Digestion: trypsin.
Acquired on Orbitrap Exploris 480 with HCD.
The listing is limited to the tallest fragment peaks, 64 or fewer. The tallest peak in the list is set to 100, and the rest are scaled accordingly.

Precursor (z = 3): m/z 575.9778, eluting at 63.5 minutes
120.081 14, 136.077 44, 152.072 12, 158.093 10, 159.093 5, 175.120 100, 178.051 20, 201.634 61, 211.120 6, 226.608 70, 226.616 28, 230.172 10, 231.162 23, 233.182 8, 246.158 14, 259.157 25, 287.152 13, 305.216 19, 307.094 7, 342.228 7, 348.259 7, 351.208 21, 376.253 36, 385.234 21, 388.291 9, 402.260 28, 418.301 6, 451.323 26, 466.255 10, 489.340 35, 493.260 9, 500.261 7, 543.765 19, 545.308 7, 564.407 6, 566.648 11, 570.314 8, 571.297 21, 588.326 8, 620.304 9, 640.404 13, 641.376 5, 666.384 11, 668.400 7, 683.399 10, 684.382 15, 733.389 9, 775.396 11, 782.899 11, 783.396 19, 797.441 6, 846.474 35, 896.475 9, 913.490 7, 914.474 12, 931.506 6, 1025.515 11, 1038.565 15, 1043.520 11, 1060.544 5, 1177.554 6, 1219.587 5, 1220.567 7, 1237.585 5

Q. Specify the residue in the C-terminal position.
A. R = arginine.

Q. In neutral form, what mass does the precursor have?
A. A neutral mass of 1724.912 Da follows from (m/z − 1.00728) × 3.

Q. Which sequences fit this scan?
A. [TMTpro]-ALDYEEQRELR (confidence 0.98)

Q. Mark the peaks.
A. [(175.12, "y1"), (351.21, "y5++"), (1237.59, "y9"), (376.25, "b1"), (489.34, "b2"), (896.48, "b5"), (1025.52, "b6"), (158.09, "y1-NH3"), (683.40, "y5-H2O"), (684.38, "y5-NH3"), (1219.59, "y9-H2O"), (1220.57, "y9-NH3"), (348.26, "a1"), (136.08, "immonium Y"), (305.22, "intact tag")]

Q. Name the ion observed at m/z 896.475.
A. The peak at m/z 896.475 comes from b5, that is, the first 5 residues (ALDYE), charge 1+.

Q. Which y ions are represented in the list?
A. y1, y5 and y9.

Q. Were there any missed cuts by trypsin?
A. 1, located after R8.